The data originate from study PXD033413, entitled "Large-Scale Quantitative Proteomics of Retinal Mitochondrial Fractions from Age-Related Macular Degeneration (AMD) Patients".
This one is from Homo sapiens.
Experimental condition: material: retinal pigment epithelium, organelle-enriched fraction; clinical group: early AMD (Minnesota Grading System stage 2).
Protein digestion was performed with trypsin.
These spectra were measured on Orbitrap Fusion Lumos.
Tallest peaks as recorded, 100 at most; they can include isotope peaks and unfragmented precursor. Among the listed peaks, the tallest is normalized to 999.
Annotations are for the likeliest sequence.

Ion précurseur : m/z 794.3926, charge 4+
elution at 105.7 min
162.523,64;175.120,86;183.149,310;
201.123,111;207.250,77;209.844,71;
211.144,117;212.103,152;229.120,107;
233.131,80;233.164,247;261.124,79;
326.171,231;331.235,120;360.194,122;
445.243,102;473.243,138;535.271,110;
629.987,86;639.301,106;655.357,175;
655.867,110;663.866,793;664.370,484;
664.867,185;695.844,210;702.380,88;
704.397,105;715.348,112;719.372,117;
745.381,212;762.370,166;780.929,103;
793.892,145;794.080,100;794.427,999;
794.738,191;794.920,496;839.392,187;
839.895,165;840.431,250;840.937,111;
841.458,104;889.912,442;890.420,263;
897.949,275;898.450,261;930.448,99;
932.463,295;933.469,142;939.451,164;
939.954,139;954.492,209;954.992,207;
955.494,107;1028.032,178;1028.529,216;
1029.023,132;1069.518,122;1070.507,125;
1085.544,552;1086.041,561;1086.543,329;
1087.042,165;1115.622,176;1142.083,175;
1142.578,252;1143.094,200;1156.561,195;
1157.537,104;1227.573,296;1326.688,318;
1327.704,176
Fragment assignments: y(1) +R at 175.120, y(3) +GQ at 360.194, y(7) at 762.370, y(9) +GL at 932.463, y(10) +H at 1069.518, y(10)++ at 535.271, y(11) +S at 1156.561, y(15)++ at 839.392, y(16)++ +T at 889.912, y(17)++ +V at 939.451, b(2) +ID at 229.120, y(17)-H2O++ at 930.448, a(2) at 201.123, y(15)++ 13C at 839.895, y(16)++ 13C at 890.420, y(9) 13C at 933.469, y(17)++ 13C at 939.954
Interpretation: IDQKPLPTTDSTVTSTFWSHGLAEMAGQR
Chance of being right: 0.90
Mods: none | Elemental formula: C138H216N38O46S | Theoretical neutral mass: 3173.5452 Da | Precursor error: -1.2 ppm | Intensity explained: 19% | Bond coverage: 10 of 28 | Organism: Homo sapiens